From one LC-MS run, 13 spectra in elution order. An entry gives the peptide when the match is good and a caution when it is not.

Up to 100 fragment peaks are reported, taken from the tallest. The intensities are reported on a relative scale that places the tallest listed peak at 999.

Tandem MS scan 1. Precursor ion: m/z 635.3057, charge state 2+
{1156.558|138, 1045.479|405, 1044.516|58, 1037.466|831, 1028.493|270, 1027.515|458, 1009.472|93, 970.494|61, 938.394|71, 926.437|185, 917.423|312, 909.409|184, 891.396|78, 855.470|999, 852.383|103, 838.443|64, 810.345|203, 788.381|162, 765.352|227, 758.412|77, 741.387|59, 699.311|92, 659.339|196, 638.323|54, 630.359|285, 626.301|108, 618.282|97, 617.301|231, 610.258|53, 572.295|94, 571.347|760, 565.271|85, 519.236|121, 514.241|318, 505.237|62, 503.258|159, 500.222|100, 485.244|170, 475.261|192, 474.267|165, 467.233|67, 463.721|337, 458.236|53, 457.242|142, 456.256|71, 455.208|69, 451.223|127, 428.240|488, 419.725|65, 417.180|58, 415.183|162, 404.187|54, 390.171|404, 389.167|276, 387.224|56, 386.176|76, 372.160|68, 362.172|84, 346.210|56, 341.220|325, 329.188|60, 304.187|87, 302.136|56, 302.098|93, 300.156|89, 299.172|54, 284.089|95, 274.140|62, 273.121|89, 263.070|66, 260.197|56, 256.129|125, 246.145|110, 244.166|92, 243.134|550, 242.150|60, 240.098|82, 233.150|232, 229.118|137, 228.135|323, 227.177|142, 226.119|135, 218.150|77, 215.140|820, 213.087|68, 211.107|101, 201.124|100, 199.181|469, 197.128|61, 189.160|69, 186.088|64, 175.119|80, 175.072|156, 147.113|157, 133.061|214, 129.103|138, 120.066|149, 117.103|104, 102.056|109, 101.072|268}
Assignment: VQAEHAESGQLT
Assignment confidence: 99%
Mods: none; Precursor mass error: -2.2 ppm; Backbone bonds with an ion: 8 of 11; Observed mass: 1268.597 Da; Residues the ladder does not order: V1-Q2, E4-H5, A6-E7
Peak labels:
101.07 → imm(Q)
102.06 → y1-H2O
120.07 → y1
211.11 → b2-NH3
215.14 → y2-H2O
228.14 → b2
233.15 → y2
273.12 → int(SGQ)
299.17 → b3
455.21 → b9^2
519.24 → b10^2
565.27 → b5
626.30 → precursor-H2O^2
765.35 → b7
852.38 → b8
891.40 → b9-H2O
909.41 → b9
1009.47 → a10
1037.47 → b10

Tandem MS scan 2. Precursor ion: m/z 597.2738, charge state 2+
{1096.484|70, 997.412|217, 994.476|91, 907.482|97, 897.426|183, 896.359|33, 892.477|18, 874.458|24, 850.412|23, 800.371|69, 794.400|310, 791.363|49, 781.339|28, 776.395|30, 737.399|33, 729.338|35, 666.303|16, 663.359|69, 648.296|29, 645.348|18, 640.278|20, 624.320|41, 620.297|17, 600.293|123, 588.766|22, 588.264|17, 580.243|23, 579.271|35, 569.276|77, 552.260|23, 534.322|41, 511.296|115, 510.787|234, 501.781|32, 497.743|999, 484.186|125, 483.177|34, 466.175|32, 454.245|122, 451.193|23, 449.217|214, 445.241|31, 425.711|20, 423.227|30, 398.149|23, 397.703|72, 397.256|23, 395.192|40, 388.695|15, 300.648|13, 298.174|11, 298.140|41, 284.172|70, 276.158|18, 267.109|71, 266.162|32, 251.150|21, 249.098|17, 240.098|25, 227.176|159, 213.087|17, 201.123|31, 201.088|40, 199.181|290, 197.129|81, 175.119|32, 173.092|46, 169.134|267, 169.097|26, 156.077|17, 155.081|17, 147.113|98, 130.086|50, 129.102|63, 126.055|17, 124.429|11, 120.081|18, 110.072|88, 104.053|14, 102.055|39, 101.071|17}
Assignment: PVTDNDEFEK
Assignment confidence: 90%
Mods: none; Precursor mass error: +6.9 ppm; Backbone bonds with an ion: 8 of 9; Observed mass: 1192.533 Da; Residues the ladder does not order: N5-D6
Peak labels:
102.06 → imm(E)
120.08 → imm(F)
129.10 → y1-H2O
130.09 → y1-NH3
147.11 → y1
169.13 → a2
197.13 → b2
276.16 → y2
298.17 → b3
395.19 → b4-H2O
423.23 → y3
552.26 → y4
588.26 → precursor-H2O^2
588.77 → precursor-NH3^2
781.34 → y6
896.36 → y7
997.41 → y8
1096.48 → y9

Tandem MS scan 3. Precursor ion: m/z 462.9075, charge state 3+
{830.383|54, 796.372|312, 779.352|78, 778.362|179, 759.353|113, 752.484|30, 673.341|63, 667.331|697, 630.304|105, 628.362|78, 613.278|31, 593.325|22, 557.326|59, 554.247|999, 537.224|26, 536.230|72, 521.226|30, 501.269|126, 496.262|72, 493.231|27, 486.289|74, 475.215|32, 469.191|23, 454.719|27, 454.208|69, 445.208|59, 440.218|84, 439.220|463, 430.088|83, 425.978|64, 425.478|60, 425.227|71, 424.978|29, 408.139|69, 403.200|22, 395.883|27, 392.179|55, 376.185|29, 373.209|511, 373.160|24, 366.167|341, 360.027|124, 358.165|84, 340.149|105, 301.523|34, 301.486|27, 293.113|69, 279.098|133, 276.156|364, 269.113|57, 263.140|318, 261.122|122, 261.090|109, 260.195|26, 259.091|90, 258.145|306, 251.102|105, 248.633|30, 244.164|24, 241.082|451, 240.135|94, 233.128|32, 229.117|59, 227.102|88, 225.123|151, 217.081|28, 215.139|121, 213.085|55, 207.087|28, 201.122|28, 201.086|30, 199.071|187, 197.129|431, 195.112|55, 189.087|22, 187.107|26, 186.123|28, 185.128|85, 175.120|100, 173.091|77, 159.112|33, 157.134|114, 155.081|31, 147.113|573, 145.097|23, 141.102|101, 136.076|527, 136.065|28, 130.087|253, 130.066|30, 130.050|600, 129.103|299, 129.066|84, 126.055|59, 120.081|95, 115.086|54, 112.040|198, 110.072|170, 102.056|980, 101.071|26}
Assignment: K(cam)LSDEEAAIPEK
Assignment confidence: 45%
Next best: (cam)-KLSDEEAAIPEK (30%)
Observed mass: 1385.701 Da
Peak labels, assuming the first:
102.06 → imm(E)
129.10 → y1-H2O
130.07 → y2-NH3^2
130.09 → y1-NH3
141.10 → b2-H2O^2
147.11 → y1
187.11 → y3^2
258.15 → y2-H2O
276.16 → y2
373.21 → y3
486.29 → y4
501.27 → b4
557.33 → y5
613.28 → b5-NH3
628.36 → y6
630.30 → b5
759.35 → b6
830.38 → b7

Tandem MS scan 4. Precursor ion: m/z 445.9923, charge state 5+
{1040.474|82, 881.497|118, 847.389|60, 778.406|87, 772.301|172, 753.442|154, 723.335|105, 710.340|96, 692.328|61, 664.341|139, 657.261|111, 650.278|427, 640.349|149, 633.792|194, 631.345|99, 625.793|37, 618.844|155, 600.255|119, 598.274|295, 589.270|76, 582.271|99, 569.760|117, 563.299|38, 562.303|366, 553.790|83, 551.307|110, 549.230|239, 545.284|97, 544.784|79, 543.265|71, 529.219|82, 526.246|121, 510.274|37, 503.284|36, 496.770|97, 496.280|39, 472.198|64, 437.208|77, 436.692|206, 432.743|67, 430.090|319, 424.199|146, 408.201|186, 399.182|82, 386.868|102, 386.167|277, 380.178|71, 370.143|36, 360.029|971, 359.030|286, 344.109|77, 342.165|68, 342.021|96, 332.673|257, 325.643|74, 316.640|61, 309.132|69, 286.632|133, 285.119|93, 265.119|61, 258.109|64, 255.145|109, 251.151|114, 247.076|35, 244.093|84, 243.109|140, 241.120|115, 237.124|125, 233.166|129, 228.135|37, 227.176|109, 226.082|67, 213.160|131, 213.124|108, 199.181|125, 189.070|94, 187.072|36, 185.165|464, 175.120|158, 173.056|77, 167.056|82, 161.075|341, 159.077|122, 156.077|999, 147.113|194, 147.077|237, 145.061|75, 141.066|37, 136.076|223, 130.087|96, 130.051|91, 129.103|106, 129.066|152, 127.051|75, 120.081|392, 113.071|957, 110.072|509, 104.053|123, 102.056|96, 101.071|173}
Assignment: GMGGHGYGAGDAGSGFHGGGHFVH
Assignment confidence: 90%
Mods: none; Precursor mass error: +0.2 ppm; Backbone bonds with an ion: 9 of 23; Observed mass: 2224.925 Da; Residues the ladder does not order: G1-M2, G3-D11, G15-F16, G18-F22
Peak labels:
104.05 → imm(M)
110.07 → imm(H)
120.08 → imm(F)
136.08 → imm(Y)
156.08 → y1
161.08 → a2
189.07 → b2
244.09 → int(AGD)
255.15 → y2
309.13 → int(GGHG)
380.18 → y11^3
399.18 → y12^3
424.20 → y8^2
526.25 → y10^2
569.76 → y11^2
589.27 → y12-H2O^2
598.27 → y12^2
633.79 → y13^2
710.34 → y7
847.39 → y8

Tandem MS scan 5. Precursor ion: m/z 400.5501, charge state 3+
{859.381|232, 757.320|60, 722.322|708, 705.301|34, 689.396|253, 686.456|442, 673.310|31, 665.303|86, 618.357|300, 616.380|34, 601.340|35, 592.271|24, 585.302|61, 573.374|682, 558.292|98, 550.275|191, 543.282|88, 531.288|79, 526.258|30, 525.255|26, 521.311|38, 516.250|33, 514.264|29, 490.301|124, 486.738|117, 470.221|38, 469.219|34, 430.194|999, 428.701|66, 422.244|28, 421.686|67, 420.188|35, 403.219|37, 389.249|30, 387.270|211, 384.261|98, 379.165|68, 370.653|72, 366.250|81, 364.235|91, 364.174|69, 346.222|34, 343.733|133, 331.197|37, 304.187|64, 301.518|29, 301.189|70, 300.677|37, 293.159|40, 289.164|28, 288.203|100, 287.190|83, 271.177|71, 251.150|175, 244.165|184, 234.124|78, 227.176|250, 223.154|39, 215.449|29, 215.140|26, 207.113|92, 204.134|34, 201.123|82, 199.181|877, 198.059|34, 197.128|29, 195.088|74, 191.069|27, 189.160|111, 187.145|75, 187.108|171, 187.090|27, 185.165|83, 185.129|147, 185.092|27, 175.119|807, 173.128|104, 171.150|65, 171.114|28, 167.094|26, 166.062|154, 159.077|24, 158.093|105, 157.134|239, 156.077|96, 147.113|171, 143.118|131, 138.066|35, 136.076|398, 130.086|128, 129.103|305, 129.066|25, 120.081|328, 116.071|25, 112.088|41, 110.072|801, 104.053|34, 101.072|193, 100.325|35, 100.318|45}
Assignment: ILIHGDFNNR as its M+1 isotope
Assignment confidence: 99%
Mods: none; Backbone bonds with an ion: 8 of 9; Observed mass: 1198.628 Da (M+1 peak); Residues the ladder does not order: F7-N8
Peak labels:
110.07 → imm(H)
112.09 → imm(R-NH3)
120.08 → imm(F)
158.09 → y1-NH3
167.09 → int(HG-CO)
175.12 → y1
195.09 → int(HG)
199.18 → a2
223.15 → int(IH-CO)
227.18 → b2
251.15 → int(IH)
289.16 → y2
364.24 → int(LIH)
421.69 → y7-NH3^2
430.19 → y7^2
486.74 → y8^2
543.28 → y9^2
550.28 → y4
665.30 → y5
705.30 → y6-NH3
722.32 → y6
859.38 → y7

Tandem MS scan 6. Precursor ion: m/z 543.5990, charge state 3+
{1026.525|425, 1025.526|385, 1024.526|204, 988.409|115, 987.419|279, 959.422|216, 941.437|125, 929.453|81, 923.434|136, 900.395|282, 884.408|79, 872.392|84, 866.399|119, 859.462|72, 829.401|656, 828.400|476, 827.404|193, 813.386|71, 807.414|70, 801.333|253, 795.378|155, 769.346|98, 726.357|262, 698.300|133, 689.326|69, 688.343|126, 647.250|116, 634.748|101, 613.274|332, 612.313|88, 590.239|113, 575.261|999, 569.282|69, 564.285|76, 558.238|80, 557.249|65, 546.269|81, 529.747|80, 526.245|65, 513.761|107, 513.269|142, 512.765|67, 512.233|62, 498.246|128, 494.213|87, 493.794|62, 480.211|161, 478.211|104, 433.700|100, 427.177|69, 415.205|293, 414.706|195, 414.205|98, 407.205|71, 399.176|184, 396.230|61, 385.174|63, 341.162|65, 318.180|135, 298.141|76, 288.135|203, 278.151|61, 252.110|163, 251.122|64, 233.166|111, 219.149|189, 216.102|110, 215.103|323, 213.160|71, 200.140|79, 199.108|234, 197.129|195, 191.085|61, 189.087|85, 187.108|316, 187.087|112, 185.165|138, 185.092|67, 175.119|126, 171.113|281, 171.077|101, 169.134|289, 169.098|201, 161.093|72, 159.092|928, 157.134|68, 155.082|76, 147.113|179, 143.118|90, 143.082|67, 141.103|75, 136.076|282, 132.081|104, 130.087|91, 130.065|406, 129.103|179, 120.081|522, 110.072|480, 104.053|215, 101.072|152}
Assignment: NHFVDLSQIPC(cam)NGK
Assignment confidence: 99%
Mods: carbamidomethylation on C11; Precursor mass error: -1.5 ppm; Backbone bonds with an ion: 11 of 13; Observed mass: 1627.775 Da; Residues the ladder does not order: N1-H2, N12-G13
Peak labels:
101.07 → imm(Q)
110.07 → imm(H)
120.08 → imm(F)
129.10 → y1-H2O
130.09 → y1-NH3
147.11 → y1
187.11 → y2-NH3
191.09 → b3-H2O^2
252.11 → b2
288.14 → y5^2
318.18 → y3
399.18 → b3
407.21 → b7^2
478.21 → y4
498.25 → b4
558.24 → y5-NH3
575.26 → y5
613.27 → b5
688.34 → y6
726.36 → b6
795.38 → b7-H2O
813.39 → b7
923.43 → b8-H2O
941.44 → b8

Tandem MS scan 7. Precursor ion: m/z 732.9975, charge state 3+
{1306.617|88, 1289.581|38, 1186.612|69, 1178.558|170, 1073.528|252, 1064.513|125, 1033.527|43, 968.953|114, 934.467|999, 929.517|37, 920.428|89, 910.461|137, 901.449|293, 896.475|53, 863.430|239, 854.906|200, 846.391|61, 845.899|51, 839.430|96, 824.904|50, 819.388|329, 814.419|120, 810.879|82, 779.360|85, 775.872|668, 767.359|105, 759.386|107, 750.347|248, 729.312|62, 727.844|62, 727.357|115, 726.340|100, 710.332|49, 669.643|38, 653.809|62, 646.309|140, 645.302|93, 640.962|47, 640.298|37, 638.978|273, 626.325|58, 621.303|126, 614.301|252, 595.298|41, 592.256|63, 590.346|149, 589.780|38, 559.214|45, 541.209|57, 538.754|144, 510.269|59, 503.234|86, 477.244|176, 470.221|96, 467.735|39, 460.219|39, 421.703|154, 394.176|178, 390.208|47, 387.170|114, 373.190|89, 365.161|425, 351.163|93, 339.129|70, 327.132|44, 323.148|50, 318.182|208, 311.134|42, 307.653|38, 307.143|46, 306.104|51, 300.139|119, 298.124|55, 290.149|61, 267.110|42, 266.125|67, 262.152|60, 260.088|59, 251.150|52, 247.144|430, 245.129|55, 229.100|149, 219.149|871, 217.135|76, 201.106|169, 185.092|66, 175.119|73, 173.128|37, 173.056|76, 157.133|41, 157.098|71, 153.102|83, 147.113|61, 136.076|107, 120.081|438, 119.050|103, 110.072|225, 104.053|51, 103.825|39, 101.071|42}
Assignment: GDSPMASPFQNYSSIHSQSR as its M+1 isotope
Assignment confidence: 99%
Mods: none; Backbone bonds with an ion: 16 of 19; Observed mass: 2195.971 Da (M+1 peak); Residues the ladder does not order: G1-D2, P8-F9, S14-I15
Peak labels:
101.07 → imm(Q)
104.05 → imm(M)
110.07 → imm(H)
120.08 → imm(F)
136.08 → imm(Y)
173.06 → b2
175.12 → y1
245.13 → y2-NH3
260.09 → b3
262.15 → y2
300.14 → int(PMA)
307.65 → y5^2
339.13 → b4-H2O
373.19 → int(PFQ)
387.17 → int(SPMA)
390.21 → y3
460.22 → y4-NH3
477.24 → y4
541.21 → b6-H2O
559.21 → b6
589.78 → y10^2
614.30 → y5
645.30 → y11-NH3^2
646.31 → y17^3
653.81 → y11^2
767.36 → y13-NH3^2
775.87 → y13^2
810.88 → y14-NH3^2
814.42 → y7
819.39 → y14^2
845.90 → y15-H2O^2
846.39 → y15-NH3^2
854.91 → y15^2
901.45 → y8
920.43 → y16^2
968.95 → y17^2
1064.51 → y9
1178.56 → y10
1289.58 → y11-NH3
1306.62 → y11

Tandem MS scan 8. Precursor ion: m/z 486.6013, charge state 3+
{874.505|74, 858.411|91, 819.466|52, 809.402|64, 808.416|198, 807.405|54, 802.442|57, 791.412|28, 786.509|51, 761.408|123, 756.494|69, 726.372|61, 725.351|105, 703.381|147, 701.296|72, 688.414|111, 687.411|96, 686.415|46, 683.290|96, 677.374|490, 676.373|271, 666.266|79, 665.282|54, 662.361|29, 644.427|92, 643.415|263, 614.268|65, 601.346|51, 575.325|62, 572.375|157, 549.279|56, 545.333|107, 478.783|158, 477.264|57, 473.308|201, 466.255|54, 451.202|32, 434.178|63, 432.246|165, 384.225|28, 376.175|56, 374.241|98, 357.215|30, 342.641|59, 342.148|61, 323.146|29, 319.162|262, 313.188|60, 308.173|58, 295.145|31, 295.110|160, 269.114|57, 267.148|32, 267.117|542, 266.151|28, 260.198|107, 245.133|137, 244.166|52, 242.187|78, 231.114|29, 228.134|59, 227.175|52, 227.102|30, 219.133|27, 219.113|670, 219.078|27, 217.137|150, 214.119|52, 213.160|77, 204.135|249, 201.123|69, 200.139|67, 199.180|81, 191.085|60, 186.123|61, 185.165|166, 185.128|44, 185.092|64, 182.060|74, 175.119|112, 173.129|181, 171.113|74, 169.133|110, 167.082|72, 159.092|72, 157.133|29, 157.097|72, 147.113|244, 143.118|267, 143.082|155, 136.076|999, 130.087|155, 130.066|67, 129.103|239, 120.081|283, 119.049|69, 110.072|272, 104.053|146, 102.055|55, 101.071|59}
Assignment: QHGQYSLAVVNLK as its M+1 isotope
Assignment confidence: 99%
Mods: none; Backbone bonds with an ion: 10 of 12; Observed mass: 1456.782 Da (M+1 peak); Residues the ladder does not order: Q1-G3
Peak labels:
101.07 → a1
110.07 → imm(H)
129.10 → y1-H2O
130.09 → y1-NH3
136.08 → imm(Y)
147.11 → y1
242.19 → y2-H2O
260.20 → y2
313.19 → int(VVN)
323.15 → b3
342.15 → b6-H2O^2
342.64 → b6-NH3^2
357.22 → y3-NH3
374.24 → y3
384.23 → int(AVVN)
434.18 → b4-NH3
451.20 → b4
473.31 → y4
572.38 → y5
614.27 → b5
643.42 → y6
683.29 → b6-H2O
701.30 → b6
756.49 → y7

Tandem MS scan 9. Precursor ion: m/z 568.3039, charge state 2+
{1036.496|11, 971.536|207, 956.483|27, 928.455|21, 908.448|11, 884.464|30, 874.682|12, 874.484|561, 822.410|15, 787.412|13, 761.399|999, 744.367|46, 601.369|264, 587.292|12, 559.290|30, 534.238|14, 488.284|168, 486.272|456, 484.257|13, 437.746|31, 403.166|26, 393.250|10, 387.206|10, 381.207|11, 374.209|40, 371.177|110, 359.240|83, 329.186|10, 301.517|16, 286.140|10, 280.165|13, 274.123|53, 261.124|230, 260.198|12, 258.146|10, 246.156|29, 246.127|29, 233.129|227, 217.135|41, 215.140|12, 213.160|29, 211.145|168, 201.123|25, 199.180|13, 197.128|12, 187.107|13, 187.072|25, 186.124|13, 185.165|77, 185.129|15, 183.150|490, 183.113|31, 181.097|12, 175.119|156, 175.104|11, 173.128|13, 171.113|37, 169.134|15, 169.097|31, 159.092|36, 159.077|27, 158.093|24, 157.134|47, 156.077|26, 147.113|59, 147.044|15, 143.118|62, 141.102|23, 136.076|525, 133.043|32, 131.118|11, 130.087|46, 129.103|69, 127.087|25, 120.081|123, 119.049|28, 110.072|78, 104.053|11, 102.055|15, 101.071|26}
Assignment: YPIC(cam)IELAR as its M+1 isotope
Assignment confidence: 99%
Mods: carbamidomethylation on C4; Backbone bonds with an ion: 8 of 8; Observed mass: 1134.593 Da (M+1 peak); Residues the ladder does not order: none
Peak labels:
102.06 → imm(E)
133.04 → imm(C(cam))
136.08 → imm(Y)
157.13 → int(LA-CO)
158.09 → y1-NH3
175.12 → y1
183.15 → int(PI-CO)
185.13 → int(LA)
211.15 → int(PI)
233.13 → a2
246.13 → int(IC(cam)-CO)
246.16 → y2
261.12 → b2
274.12 → int(IC(cam))
359.24 → y3
371.18 → int(PIC(cam))
374.21 → b3
381.21 → y6^2
387.21 → int(IC(cam)I)
403.17 → int(C(cam)IE)
437.75 → y7^2
484.26 → int(PIC(cam)I)
486.27 → y8^2
488.28 → y4
534.24 → b4
559.29 → precursor-NH3^2
601.37 → y5
744.37 → y6-NH3
761.40 → y6
874.48 → y7
971.54 → y8

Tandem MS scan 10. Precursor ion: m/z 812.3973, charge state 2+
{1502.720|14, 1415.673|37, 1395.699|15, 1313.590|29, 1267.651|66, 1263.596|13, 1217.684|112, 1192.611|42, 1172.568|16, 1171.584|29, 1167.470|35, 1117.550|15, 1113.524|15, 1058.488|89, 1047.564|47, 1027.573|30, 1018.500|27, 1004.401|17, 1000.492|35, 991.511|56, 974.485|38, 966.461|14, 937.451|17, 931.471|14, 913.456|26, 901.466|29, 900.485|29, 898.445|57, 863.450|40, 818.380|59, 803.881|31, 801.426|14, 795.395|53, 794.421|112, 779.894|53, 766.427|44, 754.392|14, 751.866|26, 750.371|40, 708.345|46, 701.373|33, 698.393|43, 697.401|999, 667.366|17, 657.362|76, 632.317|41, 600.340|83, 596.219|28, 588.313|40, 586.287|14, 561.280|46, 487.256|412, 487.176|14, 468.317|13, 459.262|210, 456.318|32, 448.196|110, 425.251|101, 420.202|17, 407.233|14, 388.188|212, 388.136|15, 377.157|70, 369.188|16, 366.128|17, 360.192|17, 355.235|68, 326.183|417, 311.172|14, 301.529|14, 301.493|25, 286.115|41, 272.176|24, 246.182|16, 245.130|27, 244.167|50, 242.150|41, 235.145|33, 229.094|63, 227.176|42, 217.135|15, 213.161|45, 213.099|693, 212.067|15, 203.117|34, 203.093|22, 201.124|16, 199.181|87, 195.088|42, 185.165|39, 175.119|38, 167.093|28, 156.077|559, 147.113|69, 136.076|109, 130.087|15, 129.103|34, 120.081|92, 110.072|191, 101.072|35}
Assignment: NNGAGYFVEH(cam)LAFK
Assignment confidence: 30%
Next best: NNGAGYFVE(cam)HLAFK (5%)
Observed mass: 1622.780 Da
Peak labels, assuming the first:
110.07 → imm(H)
120.08 → imm(F)
129.10 → y1-H2O
130.09 → y1-NH3
136.08 → imm(Y)
147.11 → y1
212.07 → b2-NH3
229.09 → b2
286.12 → b3
801.43 → y6
803.88 → precursor-NH3^2
900.49 → y7
1047.56 → y8
1192.61 → y9-H2O
1267.65 → y10
1313.59 → b12-NH3
1395.70 → y12

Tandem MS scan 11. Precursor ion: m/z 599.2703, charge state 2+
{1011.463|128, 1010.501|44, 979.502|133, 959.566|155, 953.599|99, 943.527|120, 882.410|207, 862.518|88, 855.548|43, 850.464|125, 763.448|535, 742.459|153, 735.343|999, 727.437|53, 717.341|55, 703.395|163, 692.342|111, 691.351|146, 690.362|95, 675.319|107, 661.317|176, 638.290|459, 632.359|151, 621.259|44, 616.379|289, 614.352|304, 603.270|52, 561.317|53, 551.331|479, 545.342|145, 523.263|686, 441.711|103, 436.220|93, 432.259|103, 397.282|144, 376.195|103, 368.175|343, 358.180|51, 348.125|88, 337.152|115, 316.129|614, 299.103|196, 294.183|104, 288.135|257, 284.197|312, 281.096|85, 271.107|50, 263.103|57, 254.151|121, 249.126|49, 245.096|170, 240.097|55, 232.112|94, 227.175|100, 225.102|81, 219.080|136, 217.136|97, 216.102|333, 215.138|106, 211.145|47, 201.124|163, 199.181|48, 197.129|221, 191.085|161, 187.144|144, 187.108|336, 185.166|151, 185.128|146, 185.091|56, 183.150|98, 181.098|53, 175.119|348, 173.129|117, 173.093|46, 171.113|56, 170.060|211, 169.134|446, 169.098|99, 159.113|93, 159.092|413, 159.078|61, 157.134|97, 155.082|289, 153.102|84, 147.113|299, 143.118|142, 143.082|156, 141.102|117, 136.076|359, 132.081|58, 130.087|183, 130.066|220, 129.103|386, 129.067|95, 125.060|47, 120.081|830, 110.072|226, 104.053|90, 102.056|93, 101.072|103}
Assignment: WEFPN(deam)FSNR
Assignment confidence: 99%
Mods: deamidation on N5; Precursor mass error: +0.8 ppm; Backbone bonds with an ion: 7 of 8; Observed mass: 1196.526 Da; Residues the ladder does not order: S7-N8
Peak labels:
102.06 → imm(E)
120.08 → imm(F)
159.09 → imm(W)
175.12 → y1
288.14 → a2
316.13 → b2
358.18 → y3-H2O
368.18 → y6^2
376.20 → y3
441.71 → y7^2
523.26 → y4
621.26 → y5-NH3
638.29 → y5
735.34 → y6
882.41 → y7
1011.46 → y8

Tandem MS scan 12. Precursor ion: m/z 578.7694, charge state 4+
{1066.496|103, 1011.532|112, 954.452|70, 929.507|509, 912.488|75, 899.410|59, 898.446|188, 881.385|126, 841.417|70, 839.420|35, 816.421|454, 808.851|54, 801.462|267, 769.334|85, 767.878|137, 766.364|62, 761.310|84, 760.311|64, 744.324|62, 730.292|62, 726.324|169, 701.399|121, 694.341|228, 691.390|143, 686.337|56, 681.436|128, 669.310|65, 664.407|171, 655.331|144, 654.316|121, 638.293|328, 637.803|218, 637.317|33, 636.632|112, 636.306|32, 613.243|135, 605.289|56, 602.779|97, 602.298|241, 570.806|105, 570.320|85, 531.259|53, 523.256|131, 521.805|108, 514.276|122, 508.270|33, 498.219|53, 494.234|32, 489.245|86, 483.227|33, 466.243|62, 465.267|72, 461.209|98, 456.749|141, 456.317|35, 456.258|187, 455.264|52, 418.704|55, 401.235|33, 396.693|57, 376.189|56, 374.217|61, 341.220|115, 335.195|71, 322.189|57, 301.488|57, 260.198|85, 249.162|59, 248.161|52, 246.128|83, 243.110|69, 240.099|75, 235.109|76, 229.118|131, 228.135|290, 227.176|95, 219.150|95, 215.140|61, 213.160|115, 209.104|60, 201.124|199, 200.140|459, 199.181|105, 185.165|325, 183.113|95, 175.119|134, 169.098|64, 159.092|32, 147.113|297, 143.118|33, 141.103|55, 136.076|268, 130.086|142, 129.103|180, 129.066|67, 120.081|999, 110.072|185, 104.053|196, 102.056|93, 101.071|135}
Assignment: QQMQDFFLAHK(cam)DEEWFR
Assignment confidence: 70%
Observed mass: 2311.048 Da
Peak labels:
101.07 → a1
102.06 → imm(E)
104.05 → imm(M)
110.07 → imm(H)
120.08 → imm(F)
159.09 → imm(W)
175.12 → y1
240.10 → b2-NH3
246.13 → y3-NH3^2
322.19 → y2
498.22 → b4-H2O
508.27 → y3
523.26 → int(DFFL)
613.24 → b5-H2O
637.32 → y4
637.80 → y9^2
694.34 → y10^2
760.31 → b6-H2O
761.31 → b6-NH3
766.36 → y5
767.88 → y11^2
841.42 → y12^2
881.39 → y6
954.45 → y14-NH3^2
1066.50 → y7

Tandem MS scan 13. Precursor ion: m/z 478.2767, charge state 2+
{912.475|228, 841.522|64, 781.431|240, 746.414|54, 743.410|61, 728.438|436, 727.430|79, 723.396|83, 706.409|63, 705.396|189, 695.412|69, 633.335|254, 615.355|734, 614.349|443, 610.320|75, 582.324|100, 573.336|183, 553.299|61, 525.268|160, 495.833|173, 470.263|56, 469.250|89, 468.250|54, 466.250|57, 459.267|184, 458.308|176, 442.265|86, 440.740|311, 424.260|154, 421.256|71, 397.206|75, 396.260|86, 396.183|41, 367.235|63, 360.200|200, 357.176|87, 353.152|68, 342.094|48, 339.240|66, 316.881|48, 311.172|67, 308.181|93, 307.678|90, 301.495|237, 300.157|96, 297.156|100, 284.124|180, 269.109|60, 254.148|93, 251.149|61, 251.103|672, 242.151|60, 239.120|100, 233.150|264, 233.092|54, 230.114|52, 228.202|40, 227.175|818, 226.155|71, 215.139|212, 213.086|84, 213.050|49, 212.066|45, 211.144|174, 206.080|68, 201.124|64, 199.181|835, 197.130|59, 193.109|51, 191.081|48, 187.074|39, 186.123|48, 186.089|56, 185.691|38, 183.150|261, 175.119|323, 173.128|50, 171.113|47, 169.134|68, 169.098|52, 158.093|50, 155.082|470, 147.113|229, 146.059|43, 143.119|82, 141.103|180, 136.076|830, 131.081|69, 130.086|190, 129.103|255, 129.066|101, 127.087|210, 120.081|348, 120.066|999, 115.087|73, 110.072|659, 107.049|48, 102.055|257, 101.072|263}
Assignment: GPVGIEGLLT
Assignment confidence: 70%
Next best: GPVGLEGLLT (30%)
Observed mass: 954.539 Da
Peak labels, assuming the first:
102.06 → y1-H2O
120.07 → y1
127.09 → a2
155.08 → b2
215.14 → y2-H2O
226.16 → a3
233.15 → y2
254.15 → b3
311.17 → b4
396.26 → a5
424.26 → b5
553.30 → b6
582.32 → a7
610.32 → b7
705.40 → b8-H2O

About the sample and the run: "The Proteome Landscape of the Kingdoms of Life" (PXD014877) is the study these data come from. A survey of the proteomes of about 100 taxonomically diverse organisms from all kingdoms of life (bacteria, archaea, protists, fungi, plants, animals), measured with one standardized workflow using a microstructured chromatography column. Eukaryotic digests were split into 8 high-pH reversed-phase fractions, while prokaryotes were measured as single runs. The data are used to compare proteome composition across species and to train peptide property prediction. Conditions of this sample: organism: Gallus gallus; fraction: high-pH fraction 7. For digestion, trypsin was used. MS instrument: Q Exactive | fragmentation: HCD.